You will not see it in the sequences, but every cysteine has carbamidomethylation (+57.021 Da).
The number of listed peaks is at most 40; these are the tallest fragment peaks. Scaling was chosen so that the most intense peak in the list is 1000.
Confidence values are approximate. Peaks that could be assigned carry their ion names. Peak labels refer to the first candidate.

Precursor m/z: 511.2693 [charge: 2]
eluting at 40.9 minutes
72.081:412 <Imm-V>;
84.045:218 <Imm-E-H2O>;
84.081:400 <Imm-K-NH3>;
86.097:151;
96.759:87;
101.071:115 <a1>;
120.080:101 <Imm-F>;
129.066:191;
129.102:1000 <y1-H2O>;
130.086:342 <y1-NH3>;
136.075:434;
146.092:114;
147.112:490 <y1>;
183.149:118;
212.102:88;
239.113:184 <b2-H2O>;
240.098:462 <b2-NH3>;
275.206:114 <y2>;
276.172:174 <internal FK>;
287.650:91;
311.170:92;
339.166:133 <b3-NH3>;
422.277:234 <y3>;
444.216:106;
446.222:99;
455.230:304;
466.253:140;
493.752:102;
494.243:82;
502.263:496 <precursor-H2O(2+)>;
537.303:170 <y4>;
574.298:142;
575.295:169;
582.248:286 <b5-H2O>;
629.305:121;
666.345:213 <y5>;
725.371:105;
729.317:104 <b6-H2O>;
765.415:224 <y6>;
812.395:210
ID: QQVEDFKK
Estimated probability: 0.99
Monoisotopic mass: 1020.5240 Da
Cleavages seen: 6 of 7
Neutral mass: 1020.524 Da
Order not fixed by the main ion series: none

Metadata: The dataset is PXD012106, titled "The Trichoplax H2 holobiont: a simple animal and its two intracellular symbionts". Source species: Trichoplax sp. H2. Sample details: material: whole animals. Proteins were digested with trypsin. How were the spectra acquired? On Q Exactive, using HCD.